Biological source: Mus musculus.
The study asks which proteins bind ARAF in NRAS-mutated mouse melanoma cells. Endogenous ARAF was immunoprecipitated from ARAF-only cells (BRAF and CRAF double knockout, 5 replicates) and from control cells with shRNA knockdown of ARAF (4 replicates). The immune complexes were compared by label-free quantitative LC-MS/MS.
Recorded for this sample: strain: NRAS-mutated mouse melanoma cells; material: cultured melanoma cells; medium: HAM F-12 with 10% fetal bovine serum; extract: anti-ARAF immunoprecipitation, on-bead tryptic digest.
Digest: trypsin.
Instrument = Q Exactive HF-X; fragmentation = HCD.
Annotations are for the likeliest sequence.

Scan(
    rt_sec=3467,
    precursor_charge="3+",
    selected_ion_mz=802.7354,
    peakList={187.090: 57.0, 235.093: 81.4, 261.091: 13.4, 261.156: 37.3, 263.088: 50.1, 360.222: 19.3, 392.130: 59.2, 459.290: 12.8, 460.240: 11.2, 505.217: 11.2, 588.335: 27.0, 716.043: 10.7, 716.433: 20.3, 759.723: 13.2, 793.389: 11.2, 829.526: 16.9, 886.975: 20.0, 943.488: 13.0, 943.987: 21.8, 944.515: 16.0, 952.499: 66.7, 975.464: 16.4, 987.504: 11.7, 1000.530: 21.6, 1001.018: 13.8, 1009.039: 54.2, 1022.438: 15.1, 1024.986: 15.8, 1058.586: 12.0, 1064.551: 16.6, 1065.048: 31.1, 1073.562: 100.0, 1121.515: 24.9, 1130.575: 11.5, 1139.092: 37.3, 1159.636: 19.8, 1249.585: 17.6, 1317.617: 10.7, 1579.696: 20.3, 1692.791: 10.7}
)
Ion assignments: nothing assigned
Proposed peptides: unknown
Neutral mass: 2405.184 Da